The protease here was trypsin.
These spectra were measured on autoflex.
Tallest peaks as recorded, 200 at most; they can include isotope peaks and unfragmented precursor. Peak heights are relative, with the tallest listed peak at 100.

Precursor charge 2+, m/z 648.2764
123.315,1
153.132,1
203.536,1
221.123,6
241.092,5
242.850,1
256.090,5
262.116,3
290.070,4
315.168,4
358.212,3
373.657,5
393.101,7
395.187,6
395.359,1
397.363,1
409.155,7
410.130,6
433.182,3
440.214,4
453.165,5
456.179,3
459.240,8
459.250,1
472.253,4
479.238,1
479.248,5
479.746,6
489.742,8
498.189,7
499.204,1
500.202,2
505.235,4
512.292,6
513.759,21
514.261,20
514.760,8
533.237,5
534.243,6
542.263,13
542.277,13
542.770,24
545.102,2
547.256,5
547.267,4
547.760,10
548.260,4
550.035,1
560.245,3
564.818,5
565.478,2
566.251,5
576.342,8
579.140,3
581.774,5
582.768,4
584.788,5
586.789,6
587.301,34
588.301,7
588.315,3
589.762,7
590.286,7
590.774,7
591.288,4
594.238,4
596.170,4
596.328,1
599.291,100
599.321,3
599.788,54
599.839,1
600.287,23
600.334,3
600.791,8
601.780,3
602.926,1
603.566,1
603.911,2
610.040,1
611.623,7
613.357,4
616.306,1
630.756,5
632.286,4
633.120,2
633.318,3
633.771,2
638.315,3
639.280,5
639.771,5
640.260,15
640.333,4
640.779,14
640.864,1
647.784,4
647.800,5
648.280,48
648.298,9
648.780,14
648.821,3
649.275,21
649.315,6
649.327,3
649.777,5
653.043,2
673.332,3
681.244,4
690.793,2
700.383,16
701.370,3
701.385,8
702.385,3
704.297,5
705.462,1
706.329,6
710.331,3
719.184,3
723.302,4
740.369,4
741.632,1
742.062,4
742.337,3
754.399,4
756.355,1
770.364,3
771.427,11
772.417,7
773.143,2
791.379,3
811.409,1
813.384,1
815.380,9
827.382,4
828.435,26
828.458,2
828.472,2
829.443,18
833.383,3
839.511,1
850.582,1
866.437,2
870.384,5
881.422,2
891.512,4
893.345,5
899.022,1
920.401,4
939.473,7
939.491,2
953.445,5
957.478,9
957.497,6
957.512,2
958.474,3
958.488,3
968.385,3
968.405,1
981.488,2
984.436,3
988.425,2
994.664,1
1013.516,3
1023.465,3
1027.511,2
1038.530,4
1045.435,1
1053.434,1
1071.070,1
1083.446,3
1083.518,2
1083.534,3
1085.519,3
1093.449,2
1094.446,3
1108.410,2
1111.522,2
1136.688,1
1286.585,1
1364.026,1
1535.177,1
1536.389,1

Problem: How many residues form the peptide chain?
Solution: 11 residues in total.

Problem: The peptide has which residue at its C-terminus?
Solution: Arginine (R).

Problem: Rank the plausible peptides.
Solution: NGS[Phospho]EGALQFHR
Estimated probability: 0.99

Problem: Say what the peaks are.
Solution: y(3) at 459.24 | y(4) at 587.30 | y(5) at 700.38 | y(6) at 771.43 | y(7) at 828.44 | y(8) at 957.50 | y(8)^2+ at 479.25 | b(6) at 596.17 | y(6)-NH3 at 754.40 | y(7)-NH3 at 811.41 | y(8)-H2O at 939.47 | y(9)-H3PO4^2+ at 513.76 | y(10)-H3PO4 at 1083.53 | y(10)-H3PO4^2+ at 542.28 | b(3)-H3PO4 at 241.09 | b(6)-H3PO4 at 498.19 | b(6)-NH3 at 579.14 | b(10)-H3PO4 at 1023.47 | parent-H3PO4^2+ at 599.29 | parent-H2O^2+ at 639.28 | parent-NH3^2+ at 639.77 | parent^2+ at 648.28 | y(9)-H3PO4^2+ iso1 at 514.26 | y(9)-H3PO4^2+ iso2 at 514.76 | y(4) iso1 at 588.30 | parent-H3PO4^2+ iso1 at 599.79 | parent-H3PO4^2+ iso2 at 600.29 | parent-H3PO4^2+ iso3 at 600.79 | parent^2+ iso1 at 648.78 | y(5) iso1 at 701.39 | y(5) iso2 at 702.39 | y(7) iso1 at 829.44

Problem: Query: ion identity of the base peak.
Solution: The m/z 599.291 peak is parent-H3PO4^2+, meaning the whole peptide after loss of phosphoric acid.

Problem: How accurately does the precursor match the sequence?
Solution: The m/z should be 648.2801 in theory, so the error is -5.6 ppm.

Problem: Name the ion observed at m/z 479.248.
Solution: The annotation at m/z 479.248 is y(8)^2+, which stands for the last 8 residues (EGALQFHR), charge 2+.

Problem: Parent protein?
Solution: Vasoactive intestinal polypeptide receptor 2 (VIPR2, P41587), residues 413 to 423.